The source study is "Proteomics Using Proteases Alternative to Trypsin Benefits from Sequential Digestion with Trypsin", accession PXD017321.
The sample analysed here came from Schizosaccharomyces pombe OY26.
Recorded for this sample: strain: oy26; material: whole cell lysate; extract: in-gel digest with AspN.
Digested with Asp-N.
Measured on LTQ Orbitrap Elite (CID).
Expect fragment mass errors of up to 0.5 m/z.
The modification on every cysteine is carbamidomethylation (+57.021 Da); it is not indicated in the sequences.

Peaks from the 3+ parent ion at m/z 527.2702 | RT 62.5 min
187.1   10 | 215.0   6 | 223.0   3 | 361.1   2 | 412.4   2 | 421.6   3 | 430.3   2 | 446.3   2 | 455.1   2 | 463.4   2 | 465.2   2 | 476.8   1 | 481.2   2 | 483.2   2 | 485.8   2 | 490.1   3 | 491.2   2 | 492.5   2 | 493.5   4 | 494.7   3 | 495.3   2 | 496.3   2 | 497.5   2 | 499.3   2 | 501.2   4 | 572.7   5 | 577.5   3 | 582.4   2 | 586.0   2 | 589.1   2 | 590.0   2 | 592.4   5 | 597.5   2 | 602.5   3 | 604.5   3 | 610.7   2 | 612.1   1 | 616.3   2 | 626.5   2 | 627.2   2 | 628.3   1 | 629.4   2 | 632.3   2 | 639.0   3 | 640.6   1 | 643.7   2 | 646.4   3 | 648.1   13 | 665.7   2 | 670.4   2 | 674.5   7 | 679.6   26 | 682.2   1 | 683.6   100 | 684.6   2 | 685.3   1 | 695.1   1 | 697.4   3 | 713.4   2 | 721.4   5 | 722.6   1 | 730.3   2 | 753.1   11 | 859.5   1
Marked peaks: 223.0 = y2+ | 592.4 = y6+ | 721.4 = y7+ | 604.5 = y11++ | 648.1 = y12++ | 683.6 = y13++ | 215.0 = b2+ | 501.2 = b5+ | 629.4 = b6+ | 430.3 = b8++ | 679.6 = b13++ | 753.1 = b14++ | 187.1 = a2+ | 722.6 = y7+ M+1
Peptide call: DVASKQTEEAKAVFG
ID confidence: confident, 99%
Next best: nothing close
Mods: none
Explained intensity: 64%
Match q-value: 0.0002
Measured neutral mass: 1578.789 Da
Order not shown by the fragments: D1-V2, T7-E8, A10-V13